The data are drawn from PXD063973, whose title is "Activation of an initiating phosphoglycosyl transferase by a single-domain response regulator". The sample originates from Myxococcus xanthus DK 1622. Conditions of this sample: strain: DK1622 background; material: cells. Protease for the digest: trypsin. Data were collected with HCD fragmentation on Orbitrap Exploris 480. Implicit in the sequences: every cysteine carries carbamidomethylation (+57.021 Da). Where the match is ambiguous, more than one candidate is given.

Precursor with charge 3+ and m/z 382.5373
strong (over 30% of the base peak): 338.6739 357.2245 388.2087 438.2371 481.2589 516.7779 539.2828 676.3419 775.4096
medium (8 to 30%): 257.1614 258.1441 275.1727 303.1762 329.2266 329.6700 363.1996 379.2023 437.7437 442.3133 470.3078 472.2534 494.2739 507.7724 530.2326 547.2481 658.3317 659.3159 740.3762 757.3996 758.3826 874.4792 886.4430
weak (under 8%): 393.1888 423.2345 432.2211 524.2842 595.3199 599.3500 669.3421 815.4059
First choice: RSLLEDEQR
Est. probability: 0.90
Theoretical neutral mass: 1144.5836 Da; Intensity explained: 15%; Bond coverage: 5 of 8; Protein match: Ribosomal protein S1 family protein (MXAN_3559, Q1D6H1); Residues: 223-231; Protein's organism: Myxococcus xanthus; Residues the ladder does not order: R1-L3, Q8-R9
Ion assignments: [(303.1762, "y2"), (432.2211, "y3"), (547.2481, "y4"), (357.2245, "b3"), (470.3078, "b4"), (599.3500, "b5"), (329.2266, "a3"), (442.3133, "a4")]